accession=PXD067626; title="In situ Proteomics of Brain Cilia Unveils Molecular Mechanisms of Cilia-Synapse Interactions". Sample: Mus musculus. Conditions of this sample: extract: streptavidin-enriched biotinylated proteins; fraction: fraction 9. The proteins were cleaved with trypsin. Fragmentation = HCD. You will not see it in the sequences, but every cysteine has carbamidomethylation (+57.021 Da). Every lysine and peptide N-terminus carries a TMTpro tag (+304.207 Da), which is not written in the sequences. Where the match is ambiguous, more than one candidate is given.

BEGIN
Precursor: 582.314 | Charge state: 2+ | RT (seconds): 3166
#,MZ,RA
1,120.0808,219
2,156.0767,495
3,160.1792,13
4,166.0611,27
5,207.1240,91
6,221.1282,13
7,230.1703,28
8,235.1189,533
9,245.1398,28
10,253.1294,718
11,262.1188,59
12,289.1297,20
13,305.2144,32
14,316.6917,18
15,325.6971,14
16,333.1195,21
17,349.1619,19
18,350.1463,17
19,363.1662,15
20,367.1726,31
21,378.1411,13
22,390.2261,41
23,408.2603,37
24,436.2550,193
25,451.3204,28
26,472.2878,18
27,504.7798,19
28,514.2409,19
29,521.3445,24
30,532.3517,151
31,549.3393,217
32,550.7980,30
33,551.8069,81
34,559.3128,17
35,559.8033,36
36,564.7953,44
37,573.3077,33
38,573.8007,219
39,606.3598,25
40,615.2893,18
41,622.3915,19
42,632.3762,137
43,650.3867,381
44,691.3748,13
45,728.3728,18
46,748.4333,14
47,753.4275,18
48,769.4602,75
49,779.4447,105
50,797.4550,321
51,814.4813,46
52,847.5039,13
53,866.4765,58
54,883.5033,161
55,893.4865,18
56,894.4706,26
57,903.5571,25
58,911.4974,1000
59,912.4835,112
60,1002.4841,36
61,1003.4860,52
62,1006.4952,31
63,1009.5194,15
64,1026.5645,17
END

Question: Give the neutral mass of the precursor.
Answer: Take the m/z, subtract 1.00728, multiply what remains by 2, and you get 1162.613 Da.

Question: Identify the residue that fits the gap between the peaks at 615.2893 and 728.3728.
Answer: The residue matching the gap of 113.0835 is leucine or isoleucine (L/I), residue mass 113.0841.

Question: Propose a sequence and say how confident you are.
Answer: {"MLTFNPH": "confident"}

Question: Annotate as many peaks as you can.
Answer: {"911.50": "b5", "253.13": "y2", "235.12": "y2-H2O", "156.08": "y1", "650.39": "b3", "797.46": "b4", "573.80": "precursor-NH3^2", "120.08": "immonium F", "549.34": "b2", "436.26": "b1", "883.50": "a5", "632.38": "b3-H2O", "779.44": "b4-H2O", "769.46": "a4", "262.12": "int. FN", "408.26": "a1", "573.31": "precursor-H2O^2", "305.21": "tag ion", "367.17": "y3", "894.47": "b5-NH3", "521.34": "a2", "349.16": "y3-H2O", "622.39": "a3", "514.24": "y4", "893.49": "b5-H2O", "728.37": "y6", "615.29": "y5", "350.15": "y3-NH3", "363.17": "int. TFN"}

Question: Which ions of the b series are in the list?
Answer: b1, b2, b3, b4 and b5.

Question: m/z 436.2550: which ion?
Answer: At m/z 436.2550 the ion is b1, which denotes the first residue (M), charge 1+.

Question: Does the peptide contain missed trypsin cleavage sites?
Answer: No missed sites.

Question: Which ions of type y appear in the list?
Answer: y1, y2, y3, y4, y5 and y6.